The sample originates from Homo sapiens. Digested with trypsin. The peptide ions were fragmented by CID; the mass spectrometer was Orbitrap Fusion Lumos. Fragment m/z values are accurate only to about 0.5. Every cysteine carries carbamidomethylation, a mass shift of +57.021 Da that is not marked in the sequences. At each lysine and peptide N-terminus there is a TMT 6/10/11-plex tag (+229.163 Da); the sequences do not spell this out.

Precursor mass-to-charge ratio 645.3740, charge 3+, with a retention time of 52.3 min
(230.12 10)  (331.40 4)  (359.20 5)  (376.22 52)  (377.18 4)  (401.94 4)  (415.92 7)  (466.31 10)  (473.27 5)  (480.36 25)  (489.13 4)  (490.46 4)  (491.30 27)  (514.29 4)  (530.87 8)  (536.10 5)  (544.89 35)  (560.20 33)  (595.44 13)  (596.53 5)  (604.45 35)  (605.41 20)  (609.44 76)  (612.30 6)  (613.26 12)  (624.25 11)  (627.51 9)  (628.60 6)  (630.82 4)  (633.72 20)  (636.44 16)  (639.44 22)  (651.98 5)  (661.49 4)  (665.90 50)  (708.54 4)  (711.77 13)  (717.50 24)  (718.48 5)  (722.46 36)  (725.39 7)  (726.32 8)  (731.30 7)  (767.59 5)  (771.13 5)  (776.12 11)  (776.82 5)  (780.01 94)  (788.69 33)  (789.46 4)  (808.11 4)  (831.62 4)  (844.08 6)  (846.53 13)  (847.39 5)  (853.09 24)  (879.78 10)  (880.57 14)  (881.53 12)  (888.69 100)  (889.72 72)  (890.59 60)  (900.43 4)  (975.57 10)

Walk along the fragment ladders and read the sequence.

The precursor appears at m/z 645.3740 with charge 3+; its neutral mass is 1933.100 Da.

In the y series, reading runs from the C-terminus and begins at water plus a proton (19.018):
y1 376.22: +357.20 = K(+229.16)
y2 491.30: +115.08 = D
y3 604.45: +113.15 = L/I
y4 717.50: +113.05 = L/I
y5 846.53: +129.03 = E
y6 975.57: +129.04 = E
Last y ion to whole peptide (MH+): 958.54 = unidentified residues

That gives [958.54 Da]EELLDK; these steps do not settle the rest. L stands for leucine or isoleucine, which have the same mass.

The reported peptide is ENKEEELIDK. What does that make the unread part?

958.54: (+229.16)-ENK(+229.16)E, 958.549 by calculation
Whole peptide: calculated 1933.098 Da, measured 1933.100.

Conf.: 99%
Fragment matches: 359.20: b1, 376.22: y1, 377.18: y1+i, 480.36: b4(2+), 491.30: y2, 544.89: b5(2+), 604.45: y3, 609.44: b6(2+), 639.44: precursor-H2O(3+), 665.90: b7(2+), 717.50: y4, 718.48: y4+i, 722.46: b8(2+), 780.01: b9(2+), 788.69: y9(2+), 846.53: y5, 847.39: y5+i, 975.57: y6